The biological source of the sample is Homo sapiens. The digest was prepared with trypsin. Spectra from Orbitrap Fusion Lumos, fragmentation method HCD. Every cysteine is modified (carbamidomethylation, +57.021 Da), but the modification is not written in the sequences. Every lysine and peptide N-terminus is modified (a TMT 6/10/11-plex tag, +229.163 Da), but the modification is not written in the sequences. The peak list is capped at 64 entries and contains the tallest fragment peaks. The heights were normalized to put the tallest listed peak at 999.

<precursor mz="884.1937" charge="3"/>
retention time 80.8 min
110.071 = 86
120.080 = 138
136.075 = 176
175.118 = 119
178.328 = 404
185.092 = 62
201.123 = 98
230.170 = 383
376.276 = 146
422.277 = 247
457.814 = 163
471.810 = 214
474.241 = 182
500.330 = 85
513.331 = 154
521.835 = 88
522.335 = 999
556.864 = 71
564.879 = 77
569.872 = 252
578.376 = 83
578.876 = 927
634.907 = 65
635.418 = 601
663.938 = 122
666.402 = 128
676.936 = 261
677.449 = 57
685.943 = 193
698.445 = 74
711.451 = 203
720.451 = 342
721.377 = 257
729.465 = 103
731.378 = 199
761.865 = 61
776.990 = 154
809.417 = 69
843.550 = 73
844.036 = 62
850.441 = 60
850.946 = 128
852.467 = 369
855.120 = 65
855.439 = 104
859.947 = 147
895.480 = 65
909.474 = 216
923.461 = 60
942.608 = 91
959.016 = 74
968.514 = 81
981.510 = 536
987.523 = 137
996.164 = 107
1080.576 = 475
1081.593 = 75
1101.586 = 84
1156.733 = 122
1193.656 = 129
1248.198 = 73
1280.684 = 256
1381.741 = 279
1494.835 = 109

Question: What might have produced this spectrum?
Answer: KAANVTLLTSLVEGEAVHLAR
How sure: confident, 99%
Not ruled out: none in contention

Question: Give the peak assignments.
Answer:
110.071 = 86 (imm H)
120.080 = 138 (?)
136.075 = 176 (?)
175.118 = 119 (y1)
178.328 = 404 (?)
185.092 = 62 (?)
201.123 = 98 (int(VT))
230.170 = 383 (whole tag)
376.276 = 146 (?)
422.277 = 247 (b4^2)
457.814 = 163 (?)
471.810 = 214 (b5^2)
474.241 = 182 (?)
500.330 = 85 (?)
513.331 = 154 (b6-H2O^2)
521.835 = 88 (?)
522.335 = 999 (b6^2)
556.864 = 71 (?)
564.879 = 77 (?)
569.872 = 252 (b7-H2O^2)
578.376 = 83 (?)
578.876 = 927 (b7^2)
634.907 = 65 (?)
635.418 = 601 (b8^2)
663.938 = 122 (?)
666.402 = 128 (y6)
676.936 = 261 (b9-H2O^2)
677.449 = 57 (?)
685.943 = 193 (b9^2)
698.445 = 74 (?)
711.451 = 203 (?)
720.451 = 342 (b10-H2O^2)
721.377 = 257 (?)
729.465 = 103 (b10^2)
731.378 = 199 (?)
761.865 = 61 (?)
776.990 = 154 (b11-H2O^2)
809.417 = 69 (?)
843.550 = 73 (b4)
844.036 = 62 (?)
850.441 = 60 (?)
850.946 = 128 (?)
852.467 = 369 (y8)
855.120 = 65 (?)
855.439 = 104 (?)
859.947 = 147 (?)
895.480 = 65 (?)
909.474 = 216 (?)
923.461 = 60 (?)
942.608 = 91 (b5)
959.016 = 74 (?)
968.514 = 81 (?)
981.510 = 536 (y9)
987.523 = 137 (?)
996.164 = 107 (?)
1080.576 = 475 (y10)
1081.593 = 75 (?)
1101.586 = 84 (?)
1156.733 = 122 (b7)
1193.656 = 129 (y11)
1248.198 = 73 (?)
1280.684 = 256 (y12)
1381.741 = 279 (y13)
1494.835 = 109 (y14)